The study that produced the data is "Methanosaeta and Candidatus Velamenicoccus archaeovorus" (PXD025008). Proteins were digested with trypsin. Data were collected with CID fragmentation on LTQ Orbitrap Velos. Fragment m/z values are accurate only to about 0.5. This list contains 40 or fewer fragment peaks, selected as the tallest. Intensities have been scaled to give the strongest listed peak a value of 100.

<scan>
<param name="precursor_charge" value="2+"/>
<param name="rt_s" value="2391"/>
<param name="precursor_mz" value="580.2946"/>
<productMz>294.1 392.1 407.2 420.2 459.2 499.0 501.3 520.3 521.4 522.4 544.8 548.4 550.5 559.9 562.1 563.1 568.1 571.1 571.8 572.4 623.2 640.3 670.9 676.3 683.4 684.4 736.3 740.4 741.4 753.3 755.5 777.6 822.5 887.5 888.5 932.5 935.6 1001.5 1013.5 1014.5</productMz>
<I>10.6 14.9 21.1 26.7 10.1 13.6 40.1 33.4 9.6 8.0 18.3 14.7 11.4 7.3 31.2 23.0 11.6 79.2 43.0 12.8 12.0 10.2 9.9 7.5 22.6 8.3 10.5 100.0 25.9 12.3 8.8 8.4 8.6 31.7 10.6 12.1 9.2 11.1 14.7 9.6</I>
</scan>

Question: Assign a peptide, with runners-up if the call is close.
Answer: ASNFGYIIM[Oxidation]K, probability 0.99

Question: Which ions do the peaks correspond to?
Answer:
740.4 y6
571.1 p-H2O++
501.3 y8++
520.3 y4
887.5 y7
420.2 b4
741.4 y6 isotope
683.4 y5
407.2 y3
544.8 y9++
1013.5 b9
753.3 b7
623.2 b6-NH3
1001.5 y8
888.5 y7 isotope
294.1 y2
736.3 b7-NH3
640.3 b6
459.2 b5-H2O
1014.5 b9 isotope
521.4 y4 isotope
684.4 y5 isotope

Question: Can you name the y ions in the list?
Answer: y2, y3, y4, y5, y6, y7, y8 and y9.

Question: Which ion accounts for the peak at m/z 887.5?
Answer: m/z 887.5 is identified as y7, representing the last 7 residues (FGYIIMK), charge 1+.

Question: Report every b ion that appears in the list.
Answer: b4, b6, b7 and b9.

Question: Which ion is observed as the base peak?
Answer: m/z 740.4 is due to y6, that is, the last 6 residues (GYIIMK), charge 1+.